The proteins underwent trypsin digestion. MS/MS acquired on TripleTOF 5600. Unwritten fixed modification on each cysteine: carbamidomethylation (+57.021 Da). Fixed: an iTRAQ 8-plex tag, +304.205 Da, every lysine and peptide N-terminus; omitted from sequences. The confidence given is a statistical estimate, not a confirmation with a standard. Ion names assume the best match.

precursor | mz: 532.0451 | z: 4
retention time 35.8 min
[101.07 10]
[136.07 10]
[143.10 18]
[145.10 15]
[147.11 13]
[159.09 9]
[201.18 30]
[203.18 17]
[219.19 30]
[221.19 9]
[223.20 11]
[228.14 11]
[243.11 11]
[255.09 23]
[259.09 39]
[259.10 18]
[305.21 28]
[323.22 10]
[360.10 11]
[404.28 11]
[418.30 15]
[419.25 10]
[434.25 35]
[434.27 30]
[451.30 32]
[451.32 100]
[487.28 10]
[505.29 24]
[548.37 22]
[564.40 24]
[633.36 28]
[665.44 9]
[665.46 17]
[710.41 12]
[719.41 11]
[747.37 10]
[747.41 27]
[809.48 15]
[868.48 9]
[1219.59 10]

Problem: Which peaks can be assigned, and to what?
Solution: 451.32 y1 +K, 564.40 y2 +L, 665.44 y3 +T, 434.25 b1 +E, 505.29 b2 +A, 633.36 b3 +Q, 1219.59 b8, 487.28 b2-H2O, 360.10 int EDD, 101.07 immonium Q

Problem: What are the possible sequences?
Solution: EAQNLEDDLQTLK (0.99)

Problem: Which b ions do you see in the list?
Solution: b1, b2, b3 and b8.

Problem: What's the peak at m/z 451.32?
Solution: Peak at m/z 451.32, assigned y1: the last residue (K), charge 1+.

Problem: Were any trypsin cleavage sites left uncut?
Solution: It has none.